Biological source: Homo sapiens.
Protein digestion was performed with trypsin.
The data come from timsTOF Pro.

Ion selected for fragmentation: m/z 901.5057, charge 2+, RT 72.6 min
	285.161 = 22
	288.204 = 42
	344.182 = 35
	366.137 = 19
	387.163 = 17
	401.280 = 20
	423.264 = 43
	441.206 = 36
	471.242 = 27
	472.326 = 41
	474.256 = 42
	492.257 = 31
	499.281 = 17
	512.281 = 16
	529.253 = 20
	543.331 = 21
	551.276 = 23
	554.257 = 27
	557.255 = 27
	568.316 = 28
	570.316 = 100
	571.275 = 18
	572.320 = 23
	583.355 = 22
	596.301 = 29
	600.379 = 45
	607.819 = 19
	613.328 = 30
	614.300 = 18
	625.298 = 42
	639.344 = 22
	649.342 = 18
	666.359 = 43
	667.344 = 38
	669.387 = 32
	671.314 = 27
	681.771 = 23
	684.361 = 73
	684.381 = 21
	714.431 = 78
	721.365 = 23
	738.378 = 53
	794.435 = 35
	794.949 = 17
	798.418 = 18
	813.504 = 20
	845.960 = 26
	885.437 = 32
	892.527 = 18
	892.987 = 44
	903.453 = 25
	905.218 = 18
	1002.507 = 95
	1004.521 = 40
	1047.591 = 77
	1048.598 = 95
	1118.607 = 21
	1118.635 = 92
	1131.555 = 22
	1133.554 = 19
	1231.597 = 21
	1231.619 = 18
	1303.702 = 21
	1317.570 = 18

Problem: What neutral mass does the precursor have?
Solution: (m/z − 1.00728) × 2 = 1800.997 Da.

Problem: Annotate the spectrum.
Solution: y2+ at 288.20, y3+ at 401.28, y4+ at 472.33, b5+ at 499.28, y5-NH3+ at 583.36, b6-NH3+ at 596.30, y5+ at 600.38, b6+ at 613.33, b7-H2O+ at 666.36, b7-NH3+ at 667.34, b7+ at 684.36, y6+ at 714.43, b8-NH3+ at 738.38, y15++ at 794.44, y7+ at 813.50, b9-NH3+ at 885.44, prec-NH3++ at 892.99, y9+ at 1047.59, y9+ 13C at 1048.60, y10+ at 1118.64, y12+ at 1303.70

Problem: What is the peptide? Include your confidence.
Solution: ITLGNNAAFSVNQAIIR 99%

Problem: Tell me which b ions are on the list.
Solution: b5, b6 and b7.

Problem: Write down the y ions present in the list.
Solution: y2, y3, y4, y5, y6, y7, y9, y10, y12 and y15.

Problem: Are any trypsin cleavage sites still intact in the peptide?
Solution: The peptide contains none.

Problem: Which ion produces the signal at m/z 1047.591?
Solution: Ion: y9+. m/z: 1047.591. Corresponds to the last 9 residues (FSVNQAIIR), charge 1+.